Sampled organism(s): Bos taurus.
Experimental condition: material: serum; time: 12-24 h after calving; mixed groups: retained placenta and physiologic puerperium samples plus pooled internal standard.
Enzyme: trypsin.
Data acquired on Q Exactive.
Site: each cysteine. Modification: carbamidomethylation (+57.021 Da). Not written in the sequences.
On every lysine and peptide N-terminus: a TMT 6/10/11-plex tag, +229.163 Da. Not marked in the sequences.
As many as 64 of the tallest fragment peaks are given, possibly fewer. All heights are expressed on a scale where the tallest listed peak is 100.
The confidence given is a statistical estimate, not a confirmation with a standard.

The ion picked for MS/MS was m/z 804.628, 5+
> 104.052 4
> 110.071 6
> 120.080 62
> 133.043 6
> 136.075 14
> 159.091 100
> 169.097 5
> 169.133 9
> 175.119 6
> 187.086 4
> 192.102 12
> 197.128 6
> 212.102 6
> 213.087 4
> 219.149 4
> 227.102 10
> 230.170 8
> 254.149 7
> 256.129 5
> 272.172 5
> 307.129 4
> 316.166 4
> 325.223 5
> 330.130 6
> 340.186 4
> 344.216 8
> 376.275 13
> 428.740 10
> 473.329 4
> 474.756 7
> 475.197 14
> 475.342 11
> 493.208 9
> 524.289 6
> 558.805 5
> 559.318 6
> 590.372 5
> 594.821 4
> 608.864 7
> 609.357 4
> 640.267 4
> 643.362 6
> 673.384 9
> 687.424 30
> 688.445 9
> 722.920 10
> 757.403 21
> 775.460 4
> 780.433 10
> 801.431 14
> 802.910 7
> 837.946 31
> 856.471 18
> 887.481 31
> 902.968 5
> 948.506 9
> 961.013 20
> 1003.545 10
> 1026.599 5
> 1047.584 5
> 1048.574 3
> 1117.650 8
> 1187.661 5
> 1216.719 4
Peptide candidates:
#1 VGAADNVFLAPVGVSAAMAMLSLGLAGDTHQEVHTALR: 60%
Measured neutral mass: 4018.104 Da
Ion assignments:
| m/z | ion |
|---|---|
| 104.052 | M immonium |
| 110.071 | H immonium |
| 120.080 | F immonium |
| 175.119 | y1 |
| 230.170 | intact tag |
| 254.149 | int. PVG |
| 316.166 | int. AML |
| 643.362 | b5 |
| 757.403 | b6 |
| 802.910 | y15^2+ |
| 856.471 | b7 |
| 902.968 | y17^2+ |
| 1003.545 | b8 |
| 1187.661 | b10 |
Probably co-isolated: TPMEIFVCAYFMPASPNPELPDVK [z=4] - y1 376.275, y2 475.342, y3 590.372, y4 687.424, b6 948.506, y7 1026.599